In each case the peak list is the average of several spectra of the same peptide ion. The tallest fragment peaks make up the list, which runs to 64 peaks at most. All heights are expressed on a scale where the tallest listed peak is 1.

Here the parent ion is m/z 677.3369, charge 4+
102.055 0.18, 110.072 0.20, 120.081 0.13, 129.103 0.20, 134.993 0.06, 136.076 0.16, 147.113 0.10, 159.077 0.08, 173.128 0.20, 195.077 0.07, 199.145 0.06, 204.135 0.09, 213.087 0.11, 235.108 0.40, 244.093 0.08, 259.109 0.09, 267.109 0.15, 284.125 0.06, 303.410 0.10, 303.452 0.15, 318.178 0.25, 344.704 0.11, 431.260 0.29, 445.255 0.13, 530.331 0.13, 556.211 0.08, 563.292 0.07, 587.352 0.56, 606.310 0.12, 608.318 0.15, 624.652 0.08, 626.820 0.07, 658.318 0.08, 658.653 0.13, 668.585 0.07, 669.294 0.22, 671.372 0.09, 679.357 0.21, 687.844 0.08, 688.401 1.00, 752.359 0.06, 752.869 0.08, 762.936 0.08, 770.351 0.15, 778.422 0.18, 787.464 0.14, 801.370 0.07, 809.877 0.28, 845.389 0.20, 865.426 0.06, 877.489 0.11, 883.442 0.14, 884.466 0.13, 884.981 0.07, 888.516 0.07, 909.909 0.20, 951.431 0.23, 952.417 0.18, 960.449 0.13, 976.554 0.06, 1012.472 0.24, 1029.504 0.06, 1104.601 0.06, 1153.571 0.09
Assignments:
147.113 → y1
204.135 → y2
318.178 → y3
431.260 → y4
530.331 → y5
587.352 → y6
688.401 → y7
344.704 → y7++
787.464 → y8
888.516 → y9
267.109 → b2
556.211 → b4
669.294 → b5
770.351 → b6
883.442 → b7
1012.472 → b8
606.310 → b10++
687.844 → b11++
752.359 → b12++
809.877 → b13++
845.389 → b14++
909.909 → b15++
960.449 → b16++
129.103 → y1-H2O
671.372 → y7-NH3
658.318 → y13-NH3++
865.426 → b7-H2O
801.370 → b13-NH3++
951.431 → b16-H2O++
159.077 → int(TG)
235.108 → int(AY)
102.055 → Imm-E
110.072 → Imm-H
136.076 → Imm-Y
752.869 → b12++ isotope
Sequence: HEAW(+31.99)ITLEKAYEDAETVTGVINGK
Confidence in the match: almost certain, 99%
Calculated mass: 2705.3184 Da
Bond coverage: 20 of 23
From protein: Small ribosomal subunit protein bS1 (rpsA, P0AG67)
Protein positions: 92-115
Organism: Escherichia coli
Order taken from the database: H1-E2, A3-W4, K9-A10

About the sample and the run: In terms of species, the sample is from Escherichia coli. For these spectra the fragmentation method was HCD.